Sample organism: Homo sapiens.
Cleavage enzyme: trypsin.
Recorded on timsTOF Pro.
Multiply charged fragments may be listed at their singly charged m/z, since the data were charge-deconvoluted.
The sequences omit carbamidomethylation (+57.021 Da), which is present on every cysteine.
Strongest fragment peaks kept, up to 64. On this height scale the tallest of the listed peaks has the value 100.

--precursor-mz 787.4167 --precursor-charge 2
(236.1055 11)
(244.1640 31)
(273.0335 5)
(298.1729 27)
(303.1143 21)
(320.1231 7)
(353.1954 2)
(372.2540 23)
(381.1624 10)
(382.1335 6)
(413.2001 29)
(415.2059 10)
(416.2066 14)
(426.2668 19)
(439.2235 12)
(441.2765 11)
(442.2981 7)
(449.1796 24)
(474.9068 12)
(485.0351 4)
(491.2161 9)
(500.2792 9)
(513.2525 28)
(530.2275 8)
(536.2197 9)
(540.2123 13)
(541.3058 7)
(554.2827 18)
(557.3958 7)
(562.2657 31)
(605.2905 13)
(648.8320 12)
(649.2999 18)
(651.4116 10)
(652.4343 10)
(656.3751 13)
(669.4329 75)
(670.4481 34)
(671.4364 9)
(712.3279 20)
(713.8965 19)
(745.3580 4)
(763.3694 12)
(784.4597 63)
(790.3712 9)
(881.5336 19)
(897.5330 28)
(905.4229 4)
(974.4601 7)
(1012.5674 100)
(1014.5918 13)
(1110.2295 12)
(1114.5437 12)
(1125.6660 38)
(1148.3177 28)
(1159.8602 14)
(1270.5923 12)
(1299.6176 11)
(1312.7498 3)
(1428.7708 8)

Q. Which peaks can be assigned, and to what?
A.
mz,ion
244.1640,y2
372.2540,y3
669.4329,y6
784.4597,y7
897.5330,y8
1012.5674,y9
1125.6660,y10
656.3751,y11++
713.8965,y12++
449.1796,b3
562.2657,b4
790.3712,b6
441.2765,y4-H2O
651.4116,y6-H2O
413.2001,internal DPLS
530.2275,internal DWLD

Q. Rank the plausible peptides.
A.
* FDWLDLDPLSKPK	99%

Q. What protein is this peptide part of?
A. Phosphatidylinositol 4-phosphate 3-kinase C2 domain-containing subunit alpha (PIK3C2A, O00443), residues 268 to 280.

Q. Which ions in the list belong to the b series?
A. b3, b4 and b6.